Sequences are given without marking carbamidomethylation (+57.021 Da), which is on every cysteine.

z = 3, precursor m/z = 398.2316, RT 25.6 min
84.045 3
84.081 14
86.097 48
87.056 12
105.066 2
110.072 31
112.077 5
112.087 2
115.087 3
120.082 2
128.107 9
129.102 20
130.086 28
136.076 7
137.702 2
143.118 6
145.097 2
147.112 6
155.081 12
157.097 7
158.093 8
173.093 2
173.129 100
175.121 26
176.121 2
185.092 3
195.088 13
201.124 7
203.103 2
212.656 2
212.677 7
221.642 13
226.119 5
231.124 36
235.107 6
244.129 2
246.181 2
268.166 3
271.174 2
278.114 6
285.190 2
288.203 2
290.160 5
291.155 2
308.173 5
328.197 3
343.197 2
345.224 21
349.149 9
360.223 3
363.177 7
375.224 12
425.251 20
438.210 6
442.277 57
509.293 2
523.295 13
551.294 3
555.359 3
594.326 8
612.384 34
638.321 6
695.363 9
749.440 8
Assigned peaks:
mz,ion
175.121,y1
288.203,y2
345.224,y3
442.277,y4
221.642,y4++
555.359,y5
612.384,y6
749.440,y7
375.224,y7++
201.124,b2
291.155,b5++
638.321,b6
158.093,y1-NH3
271.174,y2-NH3
328.197,y3-NH3
425.251,y4-NH3
173.129,a2
155.081,int. PG
195.088,int. HG
244.129,int. DK
268.166,int. GLP
308.173,int. HGL
438.210,int. DKHG
84.081,imm(K-NH3)
86.097,imm(L/I)
110.072,imm(H)
112.087,imm(R-NH3)
Rank 1: SIDKHGLPGLR [99%]
Calculated monoisotopic mass: 1191.6724 Da
Mass error: +0.5 ppm
Backbone bonds with an ion: 8 of 10
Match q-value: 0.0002
Neutral mass: 1191.673 Da

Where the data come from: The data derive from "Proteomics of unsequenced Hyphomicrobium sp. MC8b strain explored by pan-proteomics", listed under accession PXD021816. The sample is from Hyphomicrobium sp. MC8b. Recorded for this sample: strain: MC8b; material: cells; medium: mineral minimal medium; time: exponential phase; genome: PRJEB40967. Digestion was done with trypsin. The experiment used Q Exactive HF as its mass spectrometer.